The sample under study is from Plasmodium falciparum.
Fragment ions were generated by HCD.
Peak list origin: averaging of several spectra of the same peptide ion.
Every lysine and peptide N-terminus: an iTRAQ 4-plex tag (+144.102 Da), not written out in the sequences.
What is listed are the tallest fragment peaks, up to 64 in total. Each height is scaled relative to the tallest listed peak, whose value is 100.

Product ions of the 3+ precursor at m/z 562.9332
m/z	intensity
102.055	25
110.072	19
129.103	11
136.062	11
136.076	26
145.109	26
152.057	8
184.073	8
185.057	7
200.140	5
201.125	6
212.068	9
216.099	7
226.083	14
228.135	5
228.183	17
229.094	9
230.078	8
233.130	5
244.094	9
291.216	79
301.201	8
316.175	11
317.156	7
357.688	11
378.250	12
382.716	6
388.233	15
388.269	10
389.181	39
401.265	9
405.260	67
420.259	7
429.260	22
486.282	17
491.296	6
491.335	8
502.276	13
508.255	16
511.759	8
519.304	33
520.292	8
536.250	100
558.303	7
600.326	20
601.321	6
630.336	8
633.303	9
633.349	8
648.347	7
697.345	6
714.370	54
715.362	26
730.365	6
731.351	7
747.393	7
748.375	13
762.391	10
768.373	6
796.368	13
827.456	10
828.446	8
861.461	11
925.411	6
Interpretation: EDFPYENENNK
Match probability: 99%
Mods: only the fixed ones
Formula: C68[13C]6H107N17[15N]2O26
Bonds covered: 9 of 10
Peak annotations: 102.055 [imm E]; 136.076 [imm Y]; 145.109 [intact tag]; 216.099 [int. EN-CO]; 226.083 [int. EN-H2O]; 229.094 [int. NN]; 244.094 [int. EN]; 291.216 [y1]; 388.233 [y2-NH3]; 389.181 [b2]; 405.260 [y2]; 502.276 [y3-NH3]; 508.255 [a3]; 519.304 [y3]; 536.250 [b3]; 630.336 [y4-H2O]; 633.303 [b4]; 648.347 [y4]; 762.391 [y5]; 768.373 [a5]; 796.368 [b5]; 925.411 [b6]